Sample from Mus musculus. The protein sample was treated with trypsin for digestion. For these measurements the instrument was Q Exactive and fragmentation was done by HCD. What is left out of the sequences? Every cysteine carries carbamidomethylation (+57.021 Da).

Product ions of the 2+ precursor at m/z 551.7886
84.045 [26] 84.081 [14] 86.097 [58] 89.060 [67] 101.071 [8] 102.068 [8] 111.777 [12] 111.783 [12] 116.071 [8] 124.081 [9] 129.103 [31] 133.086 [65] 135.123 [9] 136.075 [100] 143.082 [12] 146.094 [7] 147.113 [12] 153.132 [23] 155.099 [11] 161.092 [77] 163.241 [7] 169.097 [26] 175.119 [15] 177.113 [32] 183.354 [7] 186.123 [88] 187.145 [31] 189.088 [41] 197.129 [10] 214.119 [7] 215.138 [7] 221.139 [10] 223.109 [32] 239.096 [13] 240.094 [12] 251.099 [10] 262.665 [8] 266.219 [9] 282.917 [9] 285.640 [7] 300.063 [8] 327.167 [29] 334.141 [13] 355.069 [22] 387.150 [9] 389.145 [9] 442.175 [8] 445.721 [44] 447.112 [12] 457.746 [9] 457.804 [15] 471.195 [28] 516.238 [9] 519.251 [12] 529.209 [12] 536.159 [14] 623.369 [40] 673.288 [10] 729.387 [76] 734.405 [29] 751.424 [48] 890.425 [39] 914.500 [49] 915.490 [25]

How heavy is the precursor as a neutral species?
In daltons, 1101.563, from (m/z − 1.00728) × 2.

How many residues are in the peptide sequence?
Residues: 9.

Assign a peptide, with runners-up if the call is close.
TSYQEEVIK[+6.0201]
Conf.: 99%

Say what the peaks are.
84.05 (imm E-H2O), 86.10 (imm L/I), 101.07 (imm Q), 135.12 (y1-H2O), 136.08 (imm Y), 153.13 (y1), 161.09 (a2), 189.09 (b2), 266.22 (y2), 334.14 (b3-H2O), 387.15 (int QEE), 457.75 (y7 2+), 623.37 (y5), 734.41 (y6-NH3), 751.42 (y6), 914.50 (y7)

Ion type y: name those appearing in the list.
y1, y2, y5, y6 and y7.

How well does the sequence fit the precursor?
The calculated m/z is 551.7897, so the error is -2.1 ppm.